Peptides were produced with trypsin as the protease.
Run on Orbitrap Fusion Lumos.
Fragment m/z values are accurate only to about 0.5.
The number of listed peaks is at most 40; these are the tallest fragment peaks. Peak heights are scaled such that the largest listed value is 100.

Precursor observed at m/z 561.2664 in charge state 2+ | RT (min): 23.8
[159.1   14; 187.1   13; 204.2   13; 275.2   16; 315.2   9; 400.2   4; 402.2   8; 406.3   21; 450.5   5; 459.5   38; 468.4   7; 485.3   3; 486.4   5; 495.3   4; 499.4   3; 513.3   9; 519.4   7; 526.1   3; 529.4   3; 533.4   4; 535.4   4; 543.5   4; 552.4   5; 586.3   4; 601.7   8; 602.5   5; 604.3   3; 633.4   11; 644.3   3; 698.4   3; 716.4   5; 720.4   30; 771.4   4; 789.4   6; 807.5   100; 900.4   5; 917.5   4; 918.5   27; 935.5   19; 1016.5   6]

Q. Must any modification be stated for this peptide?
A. No.

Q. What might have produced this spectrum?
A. DAQSSNIMAGK
ID confidence: 99%

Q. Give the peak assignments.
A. 159.1: a2, 187.1: b2, 204.2: y2, 275.2: y3, 315.2: b3, 402.2: b4, 406.3: y4, 459.5: y9-H2O 2+, 468.4: y9 2+, 519.4: y5, 552.4: precursor-H2O 2+, 586.3: b6-NH3, 633.4: y6, 698.4: b7-H2O, 716.4: b7, 720.4: y7, 789.4: y8-H2O, 807.5: y8, 900.4: b9-H2O, 917.5: y9-H2O, 918.5: b9, 935.5: y9

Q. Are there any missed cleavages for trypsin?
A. None.

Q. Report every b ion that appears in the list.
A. b2, b3, b4, b7 and b9.